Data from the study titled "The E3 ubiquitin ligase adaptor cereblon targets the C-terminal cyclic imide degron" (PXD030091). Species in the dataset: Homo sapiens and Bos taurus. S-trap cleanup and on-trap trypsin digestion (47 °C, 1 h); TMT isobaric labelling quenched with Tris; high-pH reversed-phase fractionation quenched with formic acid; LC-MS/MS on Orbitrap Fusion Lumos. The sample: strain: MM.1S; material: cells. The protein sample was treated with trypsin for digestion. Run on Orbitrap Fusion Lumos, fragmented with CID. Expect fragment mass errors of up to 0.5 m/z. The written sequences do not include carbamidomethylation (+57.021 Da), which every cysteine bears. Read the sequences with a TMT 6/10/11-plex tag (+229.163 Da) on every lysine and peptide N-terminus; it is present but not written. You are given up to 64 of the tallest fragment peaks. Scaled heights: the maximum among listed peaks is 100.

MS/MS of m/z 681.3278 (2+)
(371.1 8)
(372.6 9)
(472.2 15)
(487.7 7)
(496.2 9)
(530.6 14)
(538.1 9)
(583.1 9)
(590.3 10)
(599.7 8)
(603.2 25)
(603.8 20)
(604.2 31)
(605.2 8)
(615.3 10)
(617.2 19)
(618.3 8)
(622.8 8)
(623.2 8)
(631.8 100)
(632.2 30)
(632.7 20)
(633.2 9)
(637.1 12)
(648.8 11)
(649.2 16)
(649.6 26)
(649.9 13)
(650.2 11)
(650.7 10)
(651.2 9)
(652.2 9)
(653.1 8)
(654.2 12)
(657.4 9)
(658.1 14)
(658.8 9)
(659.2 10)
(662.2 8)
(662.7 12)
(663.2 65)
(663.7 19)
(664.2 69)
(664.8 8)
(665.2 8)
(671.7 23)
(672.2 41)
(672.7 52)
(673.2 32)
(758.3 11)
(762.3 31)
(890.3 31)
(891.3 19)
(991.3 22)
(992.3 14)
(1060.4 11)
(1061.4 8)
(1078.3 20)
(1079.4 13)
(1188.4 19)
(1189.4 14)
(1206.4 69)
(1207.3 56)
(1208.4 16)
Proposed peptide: STGESAQTSQH [very high, 99%]
Modified residues: only the fixed ones; Elemental formula: C51[13C]4H89N16[15N]O23; Monoisotopic mass: 1360.6422 Da; Matched intensity: 36%; Bonds covered: 6 of 10; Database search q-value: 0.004; Observed mass: 1360.641 Da; Stretches of unproven order: S1-E4, S5-A6
Peak labels:
y3	371.1
y4	472.2
y5-NH3	583.1
b4	604.2
b4 isotope	605.2
y6-NH3	654.2
precursor-H2O^2+	672.2
y7	758.3
b6	762.3
b7	890.3
b7 isotope	891.3
b8	991.3
b8 isotope	992.3
b9-H2O	1060.4
b9	1078.3
b9 isotope	1079.4
b10-H2O	1188.4
b10-H2O isotope	1189.4
b10	1206.4
b10 isotope	1207.3